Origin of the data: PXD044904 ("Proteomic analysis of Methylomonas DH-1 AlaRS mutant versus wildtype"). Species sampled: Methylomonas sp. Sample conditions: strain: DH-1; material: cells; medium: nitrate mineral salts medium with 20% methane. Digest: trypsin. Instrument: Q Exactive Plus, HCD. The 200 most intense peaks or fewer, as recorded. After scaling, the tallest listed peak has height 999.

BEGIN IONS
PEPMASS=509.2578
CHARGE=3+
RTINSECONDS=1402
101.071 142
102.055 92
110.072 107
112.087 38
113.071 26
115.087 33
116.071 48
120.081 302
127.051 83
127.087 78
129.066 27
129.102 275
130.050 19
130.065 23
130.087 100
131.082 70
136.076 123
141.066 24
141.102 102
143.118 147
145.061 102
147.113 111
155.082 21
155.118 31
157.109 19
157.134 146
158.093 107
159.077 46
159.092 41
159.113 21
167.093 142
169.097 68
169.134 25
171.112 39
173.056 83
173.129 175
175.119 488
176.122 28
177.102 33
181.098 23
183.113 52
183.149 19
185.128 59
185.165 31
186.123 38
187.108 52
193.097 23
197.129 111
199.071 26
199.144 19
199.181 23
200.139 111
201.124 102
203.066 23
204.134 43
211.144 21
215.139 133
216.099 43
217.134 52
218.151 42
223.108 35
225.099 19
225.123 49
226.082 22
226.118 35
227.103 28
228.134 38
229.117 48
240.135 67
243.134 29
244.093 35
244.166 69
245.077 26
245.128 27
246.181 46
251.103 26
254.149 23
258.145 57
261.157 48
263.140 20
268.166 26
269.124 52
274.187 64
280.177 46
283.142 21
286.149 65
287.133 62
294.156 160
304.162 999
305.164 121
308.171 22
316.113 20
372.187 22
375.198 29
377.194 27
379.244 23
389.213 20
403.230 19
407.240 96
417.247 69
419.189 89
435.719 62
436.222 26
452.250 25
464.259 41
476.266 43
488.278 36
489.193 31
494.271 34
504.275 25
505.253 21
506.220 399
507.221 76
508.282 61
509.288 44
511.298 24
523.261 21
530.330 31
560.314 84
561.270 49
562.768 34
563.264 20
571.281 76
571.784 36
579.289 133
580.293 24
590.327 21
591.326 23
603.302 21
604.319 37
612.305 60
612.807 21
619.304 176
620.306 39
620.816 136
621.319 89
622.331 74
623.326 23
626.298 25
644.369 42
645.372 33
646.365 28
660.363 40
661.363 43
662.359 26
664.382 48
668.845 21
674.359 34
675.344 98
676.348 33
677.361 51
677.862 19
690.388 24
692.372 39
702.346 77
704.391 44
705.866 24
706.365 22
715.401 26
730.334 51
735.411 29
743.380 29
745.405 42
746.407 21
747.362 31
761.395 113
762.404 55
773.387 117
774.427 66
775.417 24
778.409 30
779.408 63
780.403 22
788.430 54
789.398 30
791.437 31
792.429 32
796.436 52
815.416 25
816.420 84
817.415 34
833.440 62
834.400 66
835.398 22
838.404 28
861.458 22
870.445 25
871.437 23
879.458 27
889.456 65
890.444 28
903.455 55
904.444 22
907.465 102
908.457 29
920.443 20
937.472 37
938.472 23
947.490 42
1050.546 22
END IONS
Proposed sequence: DGLVH(cam)ISQISDER (prob. 90%)
Elemental formula: C63H104N20O24
Theoretical neutral mass: 1524.7532 Da
Matched intensity: 48%
Cleavages seen: 12 of 12
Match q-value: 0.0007
Measured neutral mass: 1524.752 Da
Marked peaks:
304.162 y2
175.119 y1
506.220 y4
619.304 y5
173.129 int IS-CO
294.156 int VH(cam)
143.118 int GL-CO
101.071 Imm-Q
620.816 y10(2+)
579.289 b5
305.164 y2+i
761.395 b7-H2O
158.093 y1-NH3
110.072 Imm-H
907.465 b8
145.061 a2
201.124 int IS
407.240 int LVH(cam)
102.055 Imm-E
419.189 y3
621.319 y10(2+)+i
173.056 b2
507.221 y4+i
571.281 y9(2+)
834.400 y7
286.149 y2-H2O
889.456 b8-H2O
779.408 b7
287.133 y2-NH3
612.305 y10-NH3(2+)
258.145 a3
762.404 b7-H2O+i
183.113 int IS-H2O
730.334 y6-NH3
677.361 y11(2+)
664.382 a6
280.177 int H(cam)I-CO
216.099 int SQ
464.259 int GLVH(cam)
692.372 b6
620.306 y5+i
171.112 int GL
112.087 Imm-R-NH3
571.784 y9(2+)+i
494.271 int VH(cam)IS
674.359 b6-H2O
562.768 y9-NH3(2+)
747.362 y6
489.193 y4-NH3
890.444 b8-NH3
176.122 y1+i
245.077 int DE
705.866 y12(2+)
580.293 b5+i
203.066 int SD
308.171 int H(cam)I
706.365 y12(2+)+i
835.398 y7+i
612.807 y10-NH3(2+)+i
523.261 int H(cam)ISQ
668.845 y11-NH3(2+)
677.862 y11(2+)+i
157.109 y1-H2O